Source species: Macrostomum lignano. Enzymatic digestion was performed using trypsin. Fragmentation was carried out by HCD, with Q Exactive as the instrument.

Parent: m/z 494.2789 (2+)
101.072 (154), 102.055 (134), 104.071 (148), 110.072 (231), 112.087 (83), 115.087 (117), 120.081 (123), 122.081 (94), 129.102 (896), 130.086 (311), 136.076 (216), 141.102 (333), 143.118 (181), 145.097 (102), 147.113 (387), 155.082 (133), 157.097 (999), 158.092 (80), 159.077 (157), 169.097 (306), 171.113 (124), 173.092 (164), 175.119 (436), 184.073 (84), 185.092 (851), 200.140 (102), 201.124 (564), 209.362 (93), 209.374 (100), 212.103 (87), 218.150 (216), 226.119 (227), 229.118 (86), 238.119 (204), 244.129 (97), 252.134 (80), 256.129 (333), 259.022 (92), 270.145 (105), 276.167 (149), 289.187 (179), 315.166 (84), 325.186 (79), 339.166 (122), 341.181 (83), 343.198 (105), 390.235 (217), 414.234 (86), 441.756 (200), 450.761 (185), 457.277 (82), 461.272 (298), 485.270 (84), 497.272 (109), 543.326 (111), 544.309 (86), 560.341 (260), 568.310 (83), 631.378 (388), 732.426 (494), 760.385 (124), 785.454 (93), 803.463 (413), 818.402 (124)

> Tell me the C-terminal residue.
K, lysine.

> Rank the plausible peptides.
SPATAVATAAK
P(correct): 99%

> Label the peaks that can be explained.
129.102 = y1-H2O | 130.086 = y1-NH3 | 141.102 = PA-CO internal | 143.118 = AV-CO internal | 145.097 = AT-CO internal | 147.113 = y1 | 155.082 = AT-H2O internal | 157.097 = a2 | 169.097 = PA internal | 171.113 = AV internal | 173.092 = AT internal | 185.092 = b2 | 200.140 = y2-H2O | 201.124 = y2-NH3 | 218.150 = y2 | 226.119 = ATA-H2O internal | 238.119 = b3-H2O | 244.129 = ATA internal | 252.134 = PAT-H2O internal | 256.129 = b3 | 270.145 = PAT internal | 289.187 = y3 | 315.166 = ATAA internal | 339.166 = b4-H2O | 341.181 = PATA internal | 343.198 = ATAV internal | 390.235 = y4 | 441.756 = y10-H2O^2 | 450.761 = y10^2 | 461.272 = y5 | 485.270 = prec-H2O^2 | 560.341 = y6 | 631.378 = y7 | 732.426 = y8 | 785.454 = y9-H2O | 803.463 = y9